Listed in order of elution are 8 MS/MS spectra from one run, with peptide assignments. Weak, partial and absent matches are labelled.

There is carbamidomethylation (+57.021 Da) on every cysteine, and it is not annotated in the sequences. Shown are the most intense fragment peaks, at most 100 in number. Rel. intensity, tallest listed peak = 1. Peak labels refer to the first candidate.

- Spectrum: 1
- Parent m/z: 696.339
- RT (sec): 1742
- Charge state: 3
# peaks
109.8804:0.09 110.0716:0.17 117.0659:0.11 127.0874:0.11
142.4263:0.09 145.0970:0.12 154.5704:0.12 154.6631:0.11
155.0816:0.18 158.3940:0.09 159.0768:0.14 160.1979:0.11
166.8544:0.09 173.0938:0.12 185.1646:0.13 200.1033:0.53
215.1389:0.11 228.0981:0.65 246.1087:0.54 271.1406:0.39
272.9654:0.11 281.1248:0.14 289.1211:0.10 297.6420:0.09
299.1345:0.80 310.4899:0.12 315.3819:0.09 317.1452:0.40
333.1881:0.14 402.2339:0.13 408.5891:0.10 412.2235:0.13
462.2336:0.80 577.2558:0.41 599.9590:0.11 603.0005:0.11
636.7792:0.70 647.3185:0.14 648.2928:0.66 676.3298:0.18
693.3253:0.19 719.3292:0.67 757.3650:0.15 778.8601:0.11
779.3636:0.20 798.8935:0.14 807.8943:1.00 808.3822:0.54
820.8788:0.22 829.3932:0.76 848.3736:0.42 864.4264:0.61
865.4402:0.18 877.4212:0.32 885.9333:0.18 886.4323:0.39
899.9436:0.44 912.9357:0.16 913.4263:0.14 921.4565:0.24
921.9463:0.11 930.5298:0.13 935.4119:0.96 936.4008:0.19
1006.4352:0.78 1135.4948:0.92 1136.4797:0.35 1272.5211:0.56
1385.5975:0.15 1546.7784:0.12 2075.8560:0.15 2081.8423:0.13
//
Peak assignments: y3 at 333.1881, y4 at 462.2336, y5 at 577.2558, y6 at 648.2928, y7 at 719.3292, y8 at 848.3736, y9 at 935.4119, y10 at 1006.4352, y11 at 1135.4948, y12 at 1272.5211, y12++ at 636.7792, y13++ at 693.3253, y14++ at 778.8601, y15++ at 829.3932, y16++ at 885.9333, y17++ at 921.4565, b3 at 246.1087, b4 at 317.1452, b18++ at 913.4263, y15-NH3++ at 820.8788, y16-NH3++ at 877.4212, y17-NH3++ at 912.9357, b3-H2O at 228.0981, b4-H2O at 299.1345, b5-H2O at 412.2235, b13-NH3++ at 676.3298, a2 at 117.0659, internal-TA-CO at 145.0970, internal-TA-H2O at 155.0816, internal-GT at 159.0768, internal-TA at 173.0938, internal-LT at 215.1389, imm. H at 110.0716, y14++ isotope at 779.3636
Assignment: SGTALTK[+43.0058]LHEASEAADEASR (prob. 90%)
Cleavages seen: 16 of 19
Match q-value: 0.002

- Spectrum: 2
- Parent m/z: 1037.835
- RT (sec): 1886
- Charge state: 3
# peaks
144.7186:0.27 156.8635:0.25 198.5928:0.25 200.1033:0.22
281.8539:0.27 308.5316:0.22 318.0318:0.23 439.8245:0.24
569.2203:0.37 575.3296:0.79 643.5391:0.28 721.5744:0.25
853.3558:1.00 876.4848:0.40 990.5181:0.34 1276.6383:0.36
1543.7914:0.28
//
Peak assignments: y5 at 575.3296, y8 at 876.4848, y9 at 990.5181, y12 at 1276.6383, b2 at 200.1033, b5-NH3 at 569.2203, b15-NH3++ at 853.3558
Assignment: QAEQELSDAHEQLNELSAQNTSISAAK[+43.0058]R (prob. 40%)

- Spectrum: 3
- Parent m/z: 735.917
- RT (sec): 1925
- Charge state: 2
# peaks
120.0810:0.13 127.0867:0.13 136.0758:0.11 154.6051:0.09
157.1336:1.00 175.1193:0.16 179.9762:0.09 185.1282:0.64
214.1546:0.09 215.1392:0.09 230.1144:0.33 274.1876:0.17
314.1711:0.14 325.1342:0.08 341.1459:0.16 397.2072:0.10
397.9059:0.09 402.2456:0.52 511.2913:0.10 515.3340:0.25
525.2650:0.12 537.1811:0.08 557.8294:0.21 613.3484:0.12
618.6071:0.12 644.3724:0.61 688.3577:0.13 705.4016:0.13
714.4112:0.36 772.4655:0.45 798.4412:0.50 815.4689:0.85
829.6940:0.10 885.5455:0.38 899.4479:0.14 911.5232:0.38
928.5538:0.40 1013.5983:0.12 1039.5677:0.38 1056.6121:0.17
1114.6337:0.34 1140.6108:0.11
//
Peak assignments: y1 at 175.1193, y2 at 274.1876, y3 at 402.2456, y4 at 515.3340, y5 at 644.3724, y6 at 815.4689, y7 at 928.5538, y8 at 1056.6121, b2 at 185.1282, b3 at 314.1711, y6-NH3 at 798.4412, y7-NH3 at 911.5232, b4-H2O at 397.2072, b5-H2O at 525.2650, a2 at 157.1336, internal-TQ at 230.1144
Assignment: ALETQIK[+43.0058]ELQVR (prob. 90%)
Cleavages seen: 10 of 11
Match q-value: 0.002

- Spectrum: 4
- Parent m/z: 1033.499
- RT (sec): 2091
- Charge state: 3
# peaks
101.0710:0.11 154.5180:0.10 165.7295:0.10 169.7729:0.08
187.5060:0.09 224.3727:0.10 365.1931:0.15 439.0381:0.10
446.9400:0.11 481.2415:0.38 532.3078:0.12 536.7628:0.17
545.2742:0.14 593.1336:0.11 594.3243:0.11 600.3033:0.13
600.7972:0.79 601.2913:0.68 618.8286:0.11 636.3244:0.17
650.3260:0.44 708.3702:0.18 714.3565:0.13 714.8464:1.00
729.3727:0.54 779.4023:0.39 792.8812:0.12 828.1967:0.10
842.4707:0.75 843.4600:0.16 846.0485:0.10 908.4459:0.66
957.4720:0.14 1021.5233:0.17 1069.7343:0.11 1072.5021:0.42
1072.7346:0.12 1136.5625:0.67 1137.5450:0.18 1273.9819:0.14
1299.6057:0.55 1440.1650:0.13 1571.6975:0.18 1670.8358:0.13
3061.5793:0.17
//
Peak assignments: y4 at 481.2415, y5 at 594.3243, y6 at 708.3702, y7 at 779.4023, y8 at 908.4459, y9 at 1021.5233, y10 at 1136.5625, y11 at 1299.6057, b3 at 365.1931, b6 at 729.3727, b7 at 842.4707, b8 at 957.4720, b9 at 1072.5021, b9++ at 536.7628, b10++ at 600.7972, b11++ at 650.3260, b12++ at 714.8464, b14++ at 792.8812, imm. Q at 101.0710
Assignment: VHQHNILN[+0.9840]DQVEVGNTYDIEANIGNYK (prob. 85%); else VHQHN[+0.9840]ILNDQVEVGNTYDIEANIGNYK (prob. 5%)
Localization is not certain.
Cleavages seen: 17 of 26
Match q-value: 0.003

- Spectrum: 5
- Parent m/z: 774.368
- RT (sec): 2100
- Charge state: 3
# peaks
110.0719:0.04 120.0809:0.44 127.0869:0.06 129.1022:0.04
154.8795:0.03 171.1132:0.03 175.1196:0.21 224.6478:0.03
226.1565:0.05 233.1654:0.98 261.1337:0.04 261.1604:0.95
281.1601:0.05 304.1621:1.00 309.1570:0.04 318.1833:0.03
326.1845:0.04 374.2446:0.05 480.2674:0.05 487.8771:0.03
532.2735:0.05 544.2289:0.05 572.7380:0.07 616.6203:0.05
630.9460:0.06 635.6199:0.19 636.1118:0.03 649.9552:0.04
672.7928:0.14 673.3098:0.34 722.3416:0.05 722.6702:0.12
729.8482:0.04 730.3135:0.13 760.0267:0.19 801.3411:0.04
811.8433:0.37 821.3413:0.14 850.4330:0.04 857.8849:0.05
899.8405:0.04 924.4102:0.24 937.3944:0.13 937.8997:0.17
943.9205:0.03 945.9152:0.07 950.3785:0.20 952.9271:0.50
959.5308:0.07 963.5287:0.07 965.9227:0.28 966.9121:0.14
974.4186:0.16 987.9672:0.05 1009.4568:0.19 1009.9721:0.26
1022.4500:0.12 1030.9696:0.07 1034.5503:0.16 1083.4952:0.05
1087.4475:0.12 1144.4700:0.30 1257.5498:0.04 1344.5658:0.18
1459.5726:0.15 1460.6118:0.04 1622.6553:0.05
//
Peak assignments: y1 at 175.1196, y2 at 304.1621, y4 at 532.2735, y6 at 821.3413, y7 at 950.3785, y8 at 1087.4475, y8++ at 544.2289, y9 at 1144.4700, y9++ at 572.7380, y10 at 1257.5498, y11 at 1344.5658, y11++ at 672.7928, y12++ at 730.3135, y13 at 1622.6553, y13++ at 811.8433, y15++ at 945.9152, y16++ at 974.4186, y16+++ at 649.9552, y17++ at 1030.9696, b2 at 261.1604, b3 at 374.2446, b17++ at 1009.4568, y15-NH3++ at 937.3944, y16-NH3++ at 965.9227, y17-NH3++ at 1022.4500, a2 at 233.1654, internal-LG at 171.1132, internal-FLG at 318.1833, internal-GPK[+43.0058] at 326.1845, imm. H at 110.0719, imm. F at 120.0809, y15-NH3++ isotope at 937.8997
Assignment: IFLGPK[+43.0058]YDSLGHECELDER (prob. 90%)
Cleavages seen: 14 of 18
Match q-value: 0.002

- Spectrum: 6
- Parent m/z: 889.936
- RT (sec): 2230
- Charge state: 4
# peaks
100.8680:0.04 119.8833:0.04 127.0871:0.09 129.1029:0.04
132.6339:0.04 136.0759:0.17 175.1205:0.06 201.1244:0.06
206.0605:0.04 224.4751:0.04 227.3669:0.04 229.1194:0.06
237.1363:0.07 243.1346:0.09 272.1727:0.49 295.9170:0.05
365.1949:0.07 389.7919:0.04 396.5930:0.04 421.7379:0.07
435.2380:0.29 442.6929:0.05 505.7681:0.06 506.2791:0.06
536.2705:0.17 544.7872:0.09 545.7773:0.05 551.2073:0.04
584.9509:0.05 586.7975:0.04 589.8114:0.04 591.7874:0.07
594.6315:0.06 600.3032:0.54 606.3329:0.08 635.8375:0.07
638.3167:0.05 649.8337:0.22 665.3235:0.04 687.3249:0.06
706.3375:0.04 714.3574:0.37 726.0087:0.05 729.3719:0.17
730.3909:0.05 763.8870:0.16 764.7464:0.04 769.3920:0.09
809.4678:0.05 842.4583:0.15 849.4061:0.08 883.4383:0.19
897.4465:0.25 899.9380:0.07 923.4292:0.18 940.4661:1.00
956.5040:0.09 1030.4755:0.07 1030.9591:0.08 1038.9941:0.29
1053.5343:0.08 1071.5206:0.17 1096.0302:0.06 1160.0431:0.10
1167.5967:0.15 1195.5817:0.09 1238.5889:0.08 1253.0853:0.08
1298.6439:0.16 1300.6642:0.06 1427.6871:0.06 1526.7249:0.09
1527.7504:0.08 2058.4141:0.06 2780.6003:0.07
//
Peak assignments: y1 at 175.1205, y2 at 272.1727, y3 at 435.2380, y4 at 606.3329, y5 at 769.3920, y6 at 883.4383, y7 at 940.4661, y8 at 1053.5343, y9 at 1167.5967, b2 at 237.1363, b3 at 365.1949, b6 at 729.3719, b7 at 842.4583, b7++ at 421.7379, b8 at 956.5040, b9 at 1071.5206, b9++ at 536.2705, b10++ at 600.3032, b11 at 1298.6439, b11++ at 649.8337, b12 at 1427.6871, b12++ at 714.3574, b13++ at 763.8870, b15++ at 849.4061, b16++ at 899.9380, b18++ at 1038.9941, b20++ at 1160.0431, b21++ at 1195.5817, y7-NH3 at 923.4292, b10-NH3++ at 591.7874, b18-NH3++ at 1030.4755, internal-VE-CO at 201.1244, internal-VE at 229.1194, internal-IE at 243.1346, imm. Y at 136.0759
Assignment: VHQHNILNDQVEVGNTYDIEANIGNYK[+43.0058]YPR (prob. 90%)
Cleavages seen: 23 of 29
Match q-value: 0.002

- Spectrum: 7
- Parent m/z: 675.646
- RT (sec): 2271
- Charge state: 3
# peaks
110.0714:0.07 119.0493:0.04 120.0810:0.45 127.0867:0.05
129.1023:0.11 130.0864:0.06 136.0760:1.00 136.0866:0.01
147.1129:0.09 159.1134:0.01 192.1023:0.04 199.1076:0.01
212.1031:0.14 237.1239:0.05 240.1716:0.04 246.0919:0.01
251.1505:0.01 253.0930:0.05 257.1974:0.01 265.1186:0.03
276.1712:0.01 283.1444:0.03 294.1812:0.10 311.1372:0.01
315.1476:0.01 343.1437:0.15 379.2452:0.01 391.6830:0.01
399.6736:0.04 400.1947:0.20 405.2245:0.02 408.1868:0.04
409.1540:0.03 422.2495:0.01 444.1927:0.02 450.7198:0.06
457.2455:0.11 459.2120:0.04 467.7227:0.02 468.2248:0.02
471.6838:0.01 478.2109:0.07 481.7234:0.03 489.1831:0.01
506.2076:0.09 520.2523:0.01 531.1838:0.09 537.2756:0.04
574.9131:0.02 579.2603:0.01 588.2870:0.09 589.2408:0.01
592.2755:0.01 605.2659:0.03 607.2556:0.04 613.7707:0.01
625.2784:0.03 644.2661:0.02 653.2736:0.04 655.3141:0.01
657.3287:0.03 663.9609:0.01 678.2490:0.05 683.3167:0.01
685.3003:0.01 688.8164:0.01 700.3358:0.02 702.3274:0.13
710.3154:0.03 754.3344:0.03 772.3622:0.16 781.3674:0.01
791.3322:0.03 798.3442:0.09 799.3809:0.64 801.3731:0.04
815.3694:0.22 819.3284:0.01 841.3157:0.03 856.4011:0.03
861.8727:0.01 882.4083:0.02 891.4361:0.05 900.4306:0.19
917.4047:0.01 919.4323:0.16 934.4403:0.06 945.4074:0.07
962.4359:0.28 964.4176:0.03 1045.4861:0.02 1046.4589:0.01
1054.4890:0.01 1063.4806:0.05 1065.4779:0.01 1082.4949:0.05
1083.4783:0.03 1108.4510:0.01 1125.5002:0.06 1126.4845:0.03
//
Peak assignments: y1 at 147.1129, y2 at 294.1812, y3 at 457.2455, y4 at 588.2870, y5 at 702.3274, y6 at 799.3809, y6++ at 400.1947, y7 at 900.4306, y7++ at 450.7198, y8 at 1063.4806, b3 at 422.2495, b4 at 537.2756, b5 at 700.3358, b6 at 815.3694, b6++ at 408.1868, b7 at 962.4359, b7++ at 481.7234, b8 at 1125.5002, b9++ at 613.7707, y1-H2O at 129.1023, y1-NH3 at 130.0864, y2-H2O at 276.1712, y5-NH3 at 685.3003, y6-NH3++ at 391.6830, y7-H2O at 882.4083, y8-H2O at 1045.4861, y8-NH3 at 1046.4589, y13-H2O++ at 861.8727, b3-NH3 at 405.2245, b4-NH3 at 520.2523, b5-NH3 at 683.3167, b6-NH3 at 798.3442, b6-NH3++ at 399.6736, b7-NH3 at 945.4074, b9-NH3++ at 605.2659, b11-H2O++ at 710.3154, a2 at 257.1974, a7 at 934.4403, internal-TP at 199.1076, internal-PN at 212.1031, internal-YT-CO at 237.1239, internal-NM at 246.0919, internal-IH at 251.1505, internal-HD at 253.0930, internal-YT at 265.1186, internal-FY-CO at 283.1444, internal-FY at 311.1372, internal-PNM at 343.1437, internal-NMY at 409.1540, internal-TPNM at 444.1927, internal-PNMY at 506.2076, internal-HDYD at 531.1838, internal-PNMYF at 653.2736, imm. H at 110.0714, imm. F at 120.0810, imm. Y at 136.0760
Assignment: K[+43.0058]IHDYDFYTPNMYFK (prob. 85%)
Cleavages seen: 12 of 14

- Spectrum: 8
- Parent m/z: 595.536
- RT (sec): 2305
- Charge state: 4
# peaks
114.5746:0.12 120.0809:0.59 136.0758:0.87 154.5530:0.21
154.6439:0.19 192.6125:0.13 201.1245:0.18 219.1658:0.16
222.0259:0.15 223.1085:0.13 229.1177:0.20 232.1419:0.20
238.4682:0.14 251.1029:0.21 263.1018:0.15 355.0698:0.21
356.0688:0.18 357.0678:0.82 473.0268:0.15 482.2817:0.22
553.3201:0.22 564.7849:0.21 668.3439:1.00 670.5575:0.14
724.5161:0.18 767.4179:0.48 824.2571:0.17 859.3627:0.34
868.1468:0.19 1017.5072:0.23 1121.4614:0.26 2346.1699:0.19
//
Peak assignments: y2 at 232.1419, y4 at 482.2817, y5 at 553.3201, y6 at 668.3439, y7 at 767.4179, y9 at 1017.5072, b8 at 859.3627, b10 at 1121.4614, y10-NH3++ at 564.7849, internal-EV-CO at 201.1245, internal-SY-CO at 223.1085, internal-EV at 229.1177, internal-SY at 251.1029, internal-FD at 263.1018, imm. F at 120.0809, imm. Y at 136.0758
Assignment: YGAAHEVMFDLQSYVN[+0.9840]AHIGR (prob. 90%)
Cleavages seen: 8 of 20
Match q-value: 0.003

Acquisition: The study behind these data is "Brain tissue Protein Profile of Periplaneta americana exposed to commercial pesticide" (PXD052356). The sample was taken from Periplaneta americana. Proteome of brain tissue from American cockroaches killed by exposure to a commercial pesticide (Laxman Rekha) was profiled to identify proteins expressed under pesticide stress. A single pooled brain lysate from treated insects was analysed. Brain lysate in urea/thiourea buffer, TCEP/DTT reduction, trypsin digestion, desalting; EASY-nLC 1200 with PepMap C18 50 cm column, 60 min gradient; Q Exactive Plus Orbitrap, m/z 350-2000. The sample: material: brain tissue; treatment: commercial pesticide (Laxman Rekha). Protease for the digest: trypsin. Precursor fragmentation: HCD.